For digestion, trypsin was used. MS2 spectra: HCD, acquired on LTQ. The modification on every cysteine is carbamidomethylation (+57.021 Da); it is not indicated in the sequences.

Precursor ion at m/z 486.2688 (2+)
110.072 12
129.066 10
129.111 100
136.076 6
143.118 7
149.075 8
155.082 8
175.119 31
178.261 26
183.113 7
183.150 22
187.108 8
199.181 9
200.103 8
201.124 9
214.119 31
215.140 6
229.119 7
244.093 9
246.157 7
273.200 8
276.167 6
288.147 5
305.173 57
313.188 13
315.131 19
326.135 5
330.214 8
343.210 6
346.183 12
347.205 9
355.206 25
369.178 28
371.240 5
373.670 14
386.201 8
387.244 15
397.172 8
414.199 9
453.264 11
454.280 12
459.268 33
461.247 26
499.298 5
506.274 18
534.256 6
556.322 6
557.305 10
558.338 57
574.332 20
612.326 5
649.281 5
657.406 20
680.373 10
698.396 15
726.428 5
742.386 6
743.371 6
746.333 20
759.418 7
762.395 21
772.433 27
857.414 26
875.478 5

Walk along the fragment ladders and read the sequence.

The precursor ion (m/z 486.2688, charge 2+) has a neutral mass of 970.523 Da.

y-ion series, C-terminus onward, starting at 19.018 (water plus a proton):
y1 175.119: +156.101 = R
y3 346.183: +171.064 = maybe G + N; order not shown
y4 459.268: +113.085 = L/I
y5 558.338: +99.070 = V
y6 657.406: +99.068 = V
y7 772.433: +115.027 = D
Between the last y ion and the whole peptide (MH+): 199.10 = maybe A + Q; order not shown

b series, reading in from the N-terminus, initial value a proton (1.007):
b? 129.066: +128.059 = maybe Q, or A + G; order not shown
b? 200.103: +71.037 = A
b? 315.131: +115.028 = D
b? 414.199: +99.068 = V

Together the steps give [128.059]ADVVL[171.064]R, with each open stretch written as its mass. Mass does not tell L from I, so L stands for either.

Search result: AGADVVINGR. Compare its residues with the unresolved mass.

128.059: AG, 128.059 by calculation
171.064: NG, 171.064 by calculation
Total: 970.520 Da calculated, 970.523 Da from the precursor.

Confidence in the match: almost certain
What each peak is:
y1	175.119
y3	346.183
y4	459.268
y5	558.338
y6	657.406
y7	772.433
b2	129.066
b3	200.103
b4	315.131
b5	414.199
internal GAD	244.093